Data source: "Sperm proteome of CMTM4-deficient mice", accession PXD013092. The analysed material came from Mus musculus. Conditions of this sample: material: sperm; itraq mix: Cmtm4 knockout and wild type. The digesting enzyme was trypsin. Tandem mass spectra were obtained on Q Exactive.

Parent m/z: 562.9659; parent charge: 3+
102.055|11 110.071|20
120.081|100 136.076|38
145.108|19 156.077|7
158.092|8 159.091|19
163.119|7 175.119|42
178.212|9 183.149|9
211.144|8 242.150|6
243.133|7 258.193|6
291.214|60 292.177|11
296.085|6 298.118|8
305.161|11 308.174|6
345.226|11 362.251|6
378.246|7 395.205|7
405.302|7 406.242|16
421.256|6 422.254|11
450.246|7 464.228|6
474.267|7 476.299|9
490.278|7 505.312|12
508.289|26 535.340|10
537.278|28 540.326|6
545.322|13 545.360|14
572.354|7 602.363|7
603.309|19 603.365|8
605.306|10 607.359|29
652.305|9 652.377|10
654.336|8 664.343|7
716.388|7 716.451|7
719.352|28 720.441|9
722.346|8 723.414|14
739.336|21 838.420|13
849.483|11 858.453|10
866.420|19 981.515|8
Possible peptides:
- [+144.1021]-YSLVLEVSDSGAFR - 99%
Mods: an iTRAQ 4-plex tag on the N-terminus
Formula: C73[13C]3H119N18[15N]O24
Monoisotopic mass: 1685.8746 Da
Precursor mass error: +0.7 ppm
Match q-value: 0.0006
Protein match: Adipocyte plasma membrane-associated protein (Apmap, Q9D7N9)
Protein's organism: Mus musculus
Neutral mass: 1685.876 Da
Residues whose order the peaks leave open: G11-F13
Fragment matches:
| m/z | ion |
|---|---|
| 102.055 | imm. E |
| 120.081 | imm. F |
| 136.076 | imm. Y |
| 145.108 | intact tag |
| 158.092 | y1-NH3 |
| 175.119 | y1 |
| 243.133 | internal LE |
| 305.161 | y2-NH3 |
| 308.174 | b1 |
| 395.205 | b2 |
| 450.246 | y4 |
| 490.278 | b3-H2O |
| 508.289 | b3 |
| 537.278 | y5 |
| 607.359 | b4 |
| 652.305 | y6 |
| 720.441 | b5 |
| 739.336 | y7 |
| 849.483 | b6 |